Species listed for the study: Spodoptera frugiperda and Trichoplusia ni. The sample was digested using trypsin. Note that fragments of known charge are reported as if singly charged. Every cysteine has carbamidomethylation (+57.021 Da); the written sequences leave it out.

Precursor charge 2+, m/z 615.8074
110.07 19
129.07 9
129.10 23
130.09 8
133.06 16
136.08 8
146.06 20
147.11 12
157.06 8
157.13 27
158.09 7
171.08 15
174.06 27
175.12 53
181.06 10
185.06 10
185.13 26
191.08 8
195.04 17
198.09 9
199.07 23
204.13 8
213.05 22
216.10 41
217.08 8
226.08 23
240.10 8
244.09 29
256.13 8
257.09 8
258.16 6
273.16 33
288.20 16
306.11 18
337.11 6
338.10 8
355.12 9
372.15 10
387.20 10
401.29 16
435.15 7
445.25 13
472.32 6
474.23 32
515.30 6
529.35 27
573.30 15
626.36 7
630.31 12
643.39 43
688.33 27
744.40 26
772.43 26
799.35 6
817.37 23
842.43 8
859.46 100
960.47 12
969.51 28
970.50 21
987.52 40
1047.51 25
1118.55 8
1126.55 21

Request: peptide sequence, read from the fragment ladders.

The 2+ precursor ion, m/z 615.8074, has neutral mass 1229.600 Da.

The y series goes from the C-terminus, and its starting value is water plus a proton (19.018):
y1 175.12: +156.10 = R
y2 288.20: +113.08 = L/I
y3 401.29: +113.09 = L/I
y4 472.32: +71.03 = A
y5 529.35: +57.03 = G
y6 643.39: +114.04 = N
y7 772.43: +129.04 = E
y8 859.46: +87.03 = S
y9 987.52: +128.06 = Q
Gap from the last y ion to MH+: 243.09 = tentatively D + Q, or E + N, or G + W, order unknown

b-ion ladder, read starting at the N-terminus, from a single proton (1.007):
b2 244.09: +243.08 = tentatively D + Q, or E + N, or G + W, order unknown
b3 372.15: +128.06 = Q

These singly charged ions give only part of the sequence: <gap 243.08>QSENGALLR. Each L may be isoleucine.

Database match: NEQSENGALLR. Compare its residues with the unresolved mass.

NE weighs 243.086, for the gap of 243.08.
Calculated mass 1229.600 Da; observed 1229.600 Da.

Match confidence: 0.99
Ions assigned: int GA 129.07, int AL-CO 157.13, y1-NH3 158.09, y1 175.12, int AL 185.13, int SE-H2O 199.07, a2 216.10, int SE 217.08, b2-H2O 226.08, b2 244.09, y2 288.20, b3-NH3 355.12, b3 372.15, y3 401.29, y4 472.32, y5 529.35, y6-NH3 626.36, y6 643.39, y7 772.43, y8-NH3 842.43, y8 859.46, y9-H2O 969.51, y9-NH3 970.50, y9 987.52